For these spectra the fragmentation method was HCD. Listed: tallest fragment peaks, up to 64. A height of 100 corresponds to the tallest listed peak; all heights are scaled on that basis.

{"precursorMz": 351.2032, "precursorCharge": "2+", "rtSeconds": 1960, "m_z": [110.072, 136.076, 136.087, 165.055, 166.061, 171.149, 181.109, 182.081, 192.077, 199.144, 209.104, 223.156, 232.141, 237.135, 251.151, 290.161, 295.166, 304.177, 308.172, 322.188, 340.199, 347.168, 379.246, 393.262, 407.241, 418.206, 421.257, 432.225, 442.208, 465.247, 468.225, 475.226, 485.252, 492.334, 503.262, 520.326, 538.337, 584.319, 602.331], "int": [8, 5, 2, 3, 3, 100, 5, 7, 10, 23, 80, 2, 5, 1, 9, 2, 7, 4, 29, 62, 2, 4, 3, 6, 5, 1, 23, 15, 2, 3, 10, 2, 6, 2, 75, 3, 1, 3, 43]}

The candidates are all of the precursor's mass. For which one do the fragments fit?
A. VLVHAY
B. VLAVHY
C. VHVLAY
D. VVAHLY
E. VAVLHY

(D)
Compare the matched b and y ions: 3 for A, 4 for B, 4 for C, 8 for D and 4 for E.

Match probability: 99%
Identified fragments:
m/z 110.07: H immonium
m/z 136.08: Y immonium
m/z 171.15: a2
m/z 181.11: int(AH-CO)
m/z 182.08: y1
m/z 199.14: b2
m/z 209.10: int(AH)
m/z 223.16: int(HL-CO)
m/z 251.15: int(HL)
m/z 295.17: y2
m/z 308.17: int(VAH)
m/z 322.19: int(AHL)
m/z 379.25: a4
m/z 407.24: b4
m/z 421.26: int(VAHL)
m/z 432.23: y3
m/z 485.25: y4-H2O
m/z 492.33: a5
m/z 503.26: y4
m/z 520.33: b5
m/z 602.33: y5